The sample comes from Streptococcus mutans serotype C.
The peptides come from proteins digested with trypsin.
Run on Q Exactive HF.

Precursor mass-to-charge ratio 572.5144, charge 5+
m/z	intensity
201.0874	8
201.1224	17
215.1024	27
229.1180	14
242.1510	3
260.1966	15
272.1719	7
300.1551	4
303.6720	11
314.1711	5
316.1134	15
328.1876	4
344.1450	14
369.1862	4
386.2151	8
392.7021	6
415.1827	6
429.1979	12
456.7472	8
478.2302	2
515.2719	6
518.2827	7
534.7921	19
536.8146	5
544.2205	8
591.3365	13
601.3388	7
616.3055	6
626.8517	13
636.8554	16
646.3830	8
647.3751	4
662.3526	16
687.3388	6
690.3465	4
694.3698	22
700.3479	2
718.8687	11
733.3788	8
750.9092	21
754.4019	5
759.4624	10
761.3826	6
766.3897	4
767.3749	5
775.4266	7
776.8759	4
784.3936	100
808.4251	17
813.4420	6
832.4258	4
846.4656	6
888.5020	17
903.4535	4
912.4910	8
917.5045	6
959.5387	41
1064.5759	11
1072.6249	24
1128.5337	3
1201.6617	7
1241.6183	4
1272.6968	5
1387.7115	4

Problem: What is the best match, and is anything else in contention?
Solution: ALSDKFIAAFKEDVAALGVKPATENPR (0.99)

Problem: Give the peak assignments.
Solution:
| m/z | ion |
|---|---|
| 242.1510 | internal-VAA |
| 272.1719 | y2+ |
| 344.1450 | internal-EDV |
| 369.1862 | y3-NH3+ |
| 386.2151 | y3+ |
| 392.7021 | y7++ |
| 415.1827 | internal-EDVA |
| 456.7472 | y8++ |
| 478.2302 | internal-SDKF |
| 518.2827 | y24^5 |
| 534.7921 | y10++ |
| 591.3365 | y11++ |
| 616.3055 | y5+ |
| 626.8517 | y12++ |
| 662.3526 | b6+ |
| 687.3388 | y6+ |
| 718.8687 | b13++ |
| 766.3897 | y7-H2O+ |
| 767.3749 | y7-NH3+ |
| 775.4266 | b7+ |
| 784.3936 | y7+ |
| 846.4656 | b8+ |
| 912.4910 | y8+ |
| 917.5045 | b9+ |
| 1064.5759 | b10+ |